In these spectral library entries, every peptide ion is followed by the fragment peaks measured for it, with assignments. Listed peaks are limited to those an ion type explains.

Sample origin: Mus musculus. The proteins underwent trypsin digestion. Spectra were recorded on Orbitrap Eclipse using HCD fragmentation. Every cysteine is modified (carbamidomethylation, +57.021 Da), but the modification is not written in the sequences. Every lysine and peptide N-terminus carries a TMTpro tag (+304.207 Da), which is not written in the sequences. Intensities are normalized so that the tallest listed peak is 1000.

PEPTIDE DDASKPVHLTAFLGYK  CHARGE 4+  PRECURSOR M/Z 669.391
- 110.071 (320) <H immonium>
- 120.080 (46) <F immonium>
- 136.075 (41) <Y immonium>
- 223.155 (31) <internal HL-CO>
- 251.150 (52) <internal HL>
- 305.214 (111) <intact tag>
- 334.187 (63) <internal PVH>
- 420.241 (46) <b1>
- 451.319 (379) <y1>
- 486.944 (576) <b8 3+>
- 524.639 (179) <b9 3+>
- 535.268 (160) <b2>
- 554.318 (46) <b5-H2O 2+>
- 558.322 (204) <b10 3+>
- 563.323 (1000) <b5 2+>
- 582.001 (233) <b11 3+>
- 606.305 (37) <b3>
- 611.850 (71) <b6 2+>
- 614.383 (189) <y2>
- 631.024 (60) <b12 3+>
- 661.384 (953) <b7 2+>
- 671.404 (737) <y3>
- 693.337 (30) <b4>
- 729.913 (161) <b8 2+>
- 784.488 (217) <y4>
- 931.557 (114) <y5>
- 1002.593 (77) <y6>
- 1103.640 (87) <y7>
How sure: very high